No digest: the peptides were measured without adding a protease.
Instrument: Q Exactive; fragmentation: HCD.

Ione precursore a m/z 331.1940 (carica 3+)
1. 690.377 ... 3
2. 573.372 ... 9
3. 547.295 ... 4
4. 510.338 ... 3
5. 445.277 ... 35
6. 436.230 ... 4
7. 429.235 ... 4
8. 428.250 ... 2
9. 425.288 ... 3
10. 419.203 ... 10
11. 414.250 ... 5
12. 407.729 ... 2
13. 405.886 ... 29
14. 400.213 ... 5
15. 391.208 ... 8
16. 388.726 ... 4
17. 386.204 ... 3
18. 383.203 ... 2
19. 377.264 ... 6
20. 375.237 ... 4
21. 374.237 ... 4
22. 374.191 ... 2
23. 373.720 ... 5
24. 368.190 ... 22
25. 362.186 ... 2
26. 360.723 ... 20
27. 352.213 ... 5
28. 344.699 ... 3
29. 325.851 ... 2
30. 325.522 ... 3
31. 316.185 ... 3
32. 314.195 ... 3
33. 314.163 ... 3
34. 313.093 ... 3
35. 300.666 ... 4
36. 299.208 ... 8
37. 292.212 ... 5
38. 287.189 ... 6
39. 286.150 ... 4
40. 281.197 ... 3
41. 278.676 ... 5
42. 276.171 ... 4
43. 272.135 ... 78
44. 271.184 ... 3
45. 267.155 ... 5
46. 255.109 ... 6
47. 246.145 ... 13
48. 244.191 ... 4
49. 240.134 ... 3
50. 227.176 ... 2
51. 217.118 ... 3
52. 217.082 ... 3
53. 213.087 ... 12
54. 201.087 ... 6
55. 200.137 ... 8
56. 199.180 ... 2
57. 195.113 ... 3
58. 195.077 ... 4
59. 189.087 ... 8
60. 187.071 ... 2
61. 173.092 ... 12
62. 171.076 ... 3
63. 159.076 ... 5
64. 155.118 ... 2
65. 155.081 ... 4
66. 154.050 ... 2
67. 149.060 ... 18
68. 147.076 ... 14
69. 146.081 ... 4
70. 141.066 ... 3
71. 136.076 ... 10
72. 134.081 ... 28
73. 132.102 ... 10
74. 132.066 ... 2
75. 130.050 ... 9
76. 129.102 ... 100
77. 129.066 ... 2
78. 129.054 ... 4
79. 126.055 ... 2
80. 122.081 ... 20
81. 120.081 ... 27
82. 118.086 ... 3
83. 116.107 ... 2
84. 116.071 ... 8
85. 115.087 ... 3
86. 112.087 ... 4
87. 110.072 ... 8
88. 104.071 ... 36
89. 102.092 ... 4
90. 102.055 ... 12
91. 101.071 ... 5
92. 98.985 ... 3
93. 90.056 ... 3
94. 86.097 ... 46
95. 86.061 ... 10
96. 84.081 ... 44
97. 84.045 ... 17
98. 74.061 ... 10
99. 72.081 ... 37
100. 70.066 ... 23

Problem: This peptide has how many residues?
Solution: 8 residues.

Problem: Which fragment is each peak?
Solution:
ion	m/z
y1	147.076
y2	246.145
y3	374.237
y4	445.277
y5	573.372
y5 2+	287.189
y6 2+	360.723
b2	272.135
b3	419.203
b4	547.295
b6 2+	373.720
y1-H2O	129.066
y1-NH3	130.050
y4-NH3	428.250
y5-NH3 2+	278.676
y6-NH3 2+	352.213
b2-NH3	255.109
b5-H2O 2+	300.666
b7-H2O 2+	414.250
a3	391.208
parent-NH3 3+	325.522
int(AKV)	299.208
immonium V	72.081
immonium Q-NH3	84.045
immonium K-NH3	84.081
immonium Q	101.071
immonium R-NH3	112.087
immonium F	120.081

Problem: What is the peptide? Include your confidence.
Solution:
#1 RDFKAKVQ 99%

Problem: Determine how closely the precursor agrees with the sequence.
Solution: The error is -0.9 ppm relative to the theoretical m/z of 331.1943.

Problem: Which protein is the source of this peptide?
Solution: E3 ubiquitin-protein ligase Itchy homolog (ITCH, Q96J02), residues 526 to 533.

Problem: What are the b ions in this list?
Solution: b2, b3, b4 and b6.

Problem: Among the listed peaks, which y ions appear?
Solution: y1, y2, y3, y4, y5 and y6.